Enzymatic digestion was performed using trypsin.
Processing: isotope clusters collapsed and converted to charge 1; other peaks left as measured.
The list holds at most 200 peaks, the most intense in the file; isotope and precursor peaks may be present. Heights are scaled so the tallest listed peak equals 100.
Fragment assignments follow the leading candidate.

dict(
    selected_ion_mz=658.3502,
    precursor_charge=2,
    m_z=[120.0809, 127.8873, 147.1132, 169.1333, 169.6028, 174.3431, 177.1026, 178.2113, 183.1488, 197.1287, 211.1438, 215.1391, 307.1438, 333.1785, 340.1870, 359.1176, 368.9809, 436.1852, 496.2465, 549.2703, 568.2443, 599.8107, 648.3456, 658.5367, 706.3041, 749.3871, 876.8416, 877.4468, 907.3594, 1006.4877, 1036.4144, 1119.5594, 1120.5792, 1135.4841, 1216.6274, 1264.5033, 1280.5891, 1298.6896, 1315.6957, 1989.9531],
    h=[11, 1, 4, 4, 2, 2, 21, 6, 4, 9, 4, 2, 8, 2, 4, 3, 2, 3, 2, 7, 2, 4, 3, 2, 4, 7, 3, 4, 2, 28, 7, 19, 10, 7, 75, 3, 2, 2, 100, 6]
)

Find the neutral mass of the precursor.
Using (m/z − 1.00728) × 2, the mass is 1314.686 Da.

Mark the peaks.
147.11 → y1 +K
307.14 → y2 +C[+57.0215]
436.19 → y3 +E
549.27 → y4 +L
648.35 → y5 +V
749.39 → y6 +T
877.45 → y7 +Q
1006.49 → y8 +E
1216.63 → y10 +PL
197.13 → b2 +VP
599.81 → y10-H2O++
169.13 → a2
1315.70 → prec
183.15 → internal-PL-CO
211.14 → internal-PL
340.19 → internal-PLE

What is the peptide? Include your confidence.
VPLEQTVLEC[+57.0215]K
Conf.: 99%

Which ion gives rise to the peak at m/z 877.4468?
m/z 877.4468 represents y7, namely the last 7 residues (QTVLECK), charge 1+.